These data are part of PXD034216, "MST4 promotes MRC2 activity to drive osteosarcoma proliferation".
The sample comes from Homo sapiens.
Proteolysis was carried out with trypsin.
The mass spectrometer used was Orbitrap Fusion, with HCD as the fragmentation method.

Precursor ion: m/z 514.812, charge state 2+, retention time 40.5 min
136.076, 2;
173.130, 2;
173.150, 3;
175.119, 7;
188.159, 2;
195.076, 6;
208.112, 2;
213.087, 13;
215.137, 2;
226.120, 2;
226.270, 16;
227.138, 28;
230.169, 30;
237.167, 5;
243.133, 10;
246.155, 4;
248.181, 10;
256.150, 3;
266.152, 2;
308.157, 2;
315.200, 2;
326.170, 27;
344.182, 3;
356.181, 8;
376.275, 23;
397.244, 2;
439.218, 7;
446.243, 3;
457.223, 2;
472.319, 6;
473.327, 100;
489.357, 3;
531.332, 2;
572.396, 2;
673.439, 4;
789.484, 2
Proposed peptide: (ac)-ALETVPK(tmt)
Confidence: high
Mods: acetylation on the N-terminus and a TMT 6/10/11-plex tag on K7; Chemical formula: C44[13C]4H82N9[15N]O14; Calculated mass: 1027.6117 Da; Intensity explained: 71%; Source protein: Transcription elongation factor SPT4 (SUPT4H1, P63272); Taxon: Homo sapiens; Stretches of unproven order: A1-L2
Assigned peaks: 376.28 is y1, 473.33 is y2, 572.40 is y3, 673.44 is y4, 227.14 is b2, 356.18 is b3, 457.22 is b4, 439.22 is b4-H2O, 215.14 is internal LE-CO, 243.13 is internal LE, 326.17 is internal LET-H2O, 344.18 is internal LET, 230.17 is whole tag